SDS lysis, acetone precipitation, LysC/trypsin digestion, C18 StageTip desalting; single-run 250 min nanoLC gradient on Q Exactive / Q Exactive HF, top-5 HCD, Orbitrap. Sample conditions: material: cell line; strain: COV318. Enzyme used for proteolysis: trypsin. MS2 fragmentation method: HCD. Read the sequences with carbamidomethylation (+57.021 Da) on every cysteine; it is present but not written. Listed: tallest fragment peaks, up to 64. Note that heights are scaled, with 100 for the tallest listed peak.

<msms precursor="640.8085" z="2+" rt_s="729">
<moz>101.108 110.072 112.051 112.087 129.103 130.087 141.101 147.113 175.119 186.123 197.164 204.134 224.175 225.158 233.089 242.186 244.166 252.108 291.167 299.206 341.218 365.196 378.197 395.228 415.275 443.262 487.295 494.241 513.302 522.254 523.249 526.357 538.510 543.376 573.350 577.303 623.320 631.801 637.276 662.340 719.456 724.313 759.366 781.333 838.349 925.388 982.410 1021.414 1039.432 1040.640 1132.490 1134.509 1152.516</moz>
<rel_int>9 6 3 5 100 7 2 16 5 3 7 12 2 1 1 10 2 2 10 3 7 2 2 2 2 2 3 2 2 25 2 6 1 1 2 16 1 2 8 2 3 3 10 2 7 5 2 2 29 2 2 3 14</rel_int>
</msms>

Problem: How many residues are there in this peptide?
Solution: Length: 15 residues.

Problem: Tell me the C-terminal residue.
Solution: K, lysine.

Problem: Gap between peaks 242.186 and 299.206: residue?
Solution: The distance between the peaks is 57.020, which fits the residue mass of glycine (G), 57.021.

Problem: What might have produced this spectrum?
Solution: KLGGSGGSN[Deamidated]GSSSGK - near certain

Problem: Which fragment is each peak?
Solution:
147.113 y1+
204.134 y2+
291.167 y3+
378.197 y4+
522.254 y6+
637.276 y7+
724.313 y8+
781.333 y9+
838.349 y10+
925.388 y11+
982.410 y12+
1039.432 y13+
1152.516 y14+
242.186 b2+
299.206 b3+
443.262 b5+
759.366 b9+
1134.509 b14+
129.103 y1-H2O+
130.087 y1-NH3+
186.123 y2-H2O+
1021.414 y13-H2O+
224.175 b2-H2O+
225.158 b2-NH3+
101.108 a1+
631.801 parent-H2O++

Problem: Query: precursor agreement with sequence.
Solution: Since the calculated m/z is 640.8075, the error works out to +1.6 ppm.

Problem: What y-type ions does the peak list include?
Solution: y1, y2, y3, y4, y6, y7, y8, y9, y10, y11, y12, y13 and y14.

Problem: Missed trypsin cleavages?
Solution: 1 left uncut: after K1.

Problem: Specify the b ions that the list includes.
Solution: b2, b3, b5, b9 and b14.